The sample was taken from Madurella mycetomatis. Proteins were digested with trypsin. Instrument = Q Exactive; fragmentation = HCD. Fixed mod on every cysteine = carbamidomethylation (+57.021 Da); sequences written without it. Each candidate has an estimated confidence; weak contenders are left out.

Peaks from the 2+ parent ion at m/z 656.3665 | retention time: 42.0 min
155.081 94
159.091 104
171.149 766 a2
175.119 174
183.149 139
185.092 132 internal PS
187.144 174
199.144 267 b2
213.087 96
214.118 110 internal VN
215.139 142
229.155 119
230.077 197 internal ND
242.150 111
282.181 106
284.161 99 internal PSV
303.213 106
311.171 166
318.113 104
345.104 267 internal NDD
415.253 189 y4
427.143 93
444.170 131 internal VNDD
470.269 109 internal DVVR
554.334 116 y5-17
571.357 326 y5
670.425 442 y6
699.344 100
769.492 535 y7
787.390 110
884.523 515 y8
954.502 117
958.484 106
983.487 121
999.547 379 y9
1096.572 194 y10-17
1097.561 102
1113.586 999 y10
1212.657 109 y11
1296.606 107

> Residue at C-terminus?
Residue: leucine or isoleucine (L/I).

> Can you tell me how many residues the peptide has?
Number of residues: 12.

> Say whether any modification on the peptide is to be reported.
Nope.

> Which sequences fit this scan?
VVNDDVVRPSVL, secure, 99%

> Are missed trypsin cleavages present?
No.

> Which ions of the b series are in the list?
b2.

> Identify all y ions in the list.
y4, y5, y6, y7, y8, y9, y10 and y11.

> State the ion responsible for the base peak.
At m/z 1113.586 the ion is y10, which denotes the last 10 residues (NDDVVRPSVL), charge 1+.